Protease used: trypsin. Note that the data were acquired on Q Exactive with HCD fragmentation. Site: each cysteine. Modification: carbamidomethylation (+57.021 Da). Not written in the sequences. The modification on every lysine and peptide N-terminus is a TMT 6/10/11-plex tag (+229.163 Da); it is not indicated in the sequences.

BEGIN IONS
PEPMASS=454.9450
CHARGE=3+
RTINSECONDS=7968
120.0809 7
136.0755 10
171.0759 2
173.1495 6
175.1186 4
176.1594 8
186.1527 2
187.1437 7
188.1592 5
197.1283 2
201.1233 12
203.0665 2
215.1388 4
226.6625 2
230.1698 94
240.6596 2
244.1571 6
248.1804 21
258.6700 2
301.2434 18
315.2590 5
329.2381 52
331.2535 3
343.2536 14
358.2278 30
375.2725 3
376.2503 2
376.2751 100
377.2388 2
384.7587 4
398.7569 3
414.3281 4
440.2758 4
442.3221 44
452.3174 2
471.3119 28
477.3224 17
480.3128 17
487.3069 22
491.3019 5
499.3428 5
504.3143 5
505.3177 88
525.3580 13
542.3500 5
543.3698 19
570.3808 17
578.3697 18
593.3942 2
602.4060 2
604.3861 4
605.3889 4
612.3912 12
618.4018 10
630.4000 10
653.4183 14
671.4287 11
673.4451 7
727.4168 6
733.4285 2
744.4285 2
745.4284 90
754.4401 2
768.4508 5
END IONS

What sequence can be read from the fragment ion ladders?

The precursor sits at m/z 454.9450 with charge 3+, so the neutral mass is 1361.813 Da.

The y ladder begins at 19.018 (water plus a proton) and is read from the C-terminus:
y1 376.2751: +357.2573 = K(+229.16)
y2 505.3177: +129.0426 = E
y3 618.4018: +113.0841 = L/I
y4 733.4285: +115.0267 = D
Going from the last y ion to the whole peptide (MH+): 629.39 = unidentified residues

For the b series, read from the N-terminus and start from a proton (1.007):
b1 329.2381: +328.2308 = V with the terminal +229.16
b2 442.3221: +113.0840 = L/I
b3 543.3698: +101.0477 = T
b4 630.4000: +87.0302 = S
b5 745.4284: +115.0284 = D
Subtracting water and the last b ion from MH+: 599.38 = unidentified residues

matched_peptide = VLTSDIEK; calculated_mass = 1361.817 Da. The steps do not tell L from I, so the letters chosen there are not shown by the ladders.

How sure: near certain, 99%
Peaks accounted for:
- y_1, 376.2751
- y_2, 505.3177
- y_3, 618.4018
- y_4, 733.4285
- b_1, 329.2381
- b_2, 442.3221
- b_3, 543.3698
- b_4, 630.4000
- b_5, 745.4284
- y_2-H2O, 487.3069
- y_2-H2O^2, 244.1571
- b_3-H2O, 525.3580
- b_4-H2O, 612.3912
- b_5-H2O, 727.4168
- a_1, 301.2434
- a_2, 414.3281
- a_4, 602.4060
- int. LT-CO, 187.1437
- int. LT-H2O, 197.1283
- int. SD, 203.0665
- int. LT, 215.1388
- whole tag, 230.1698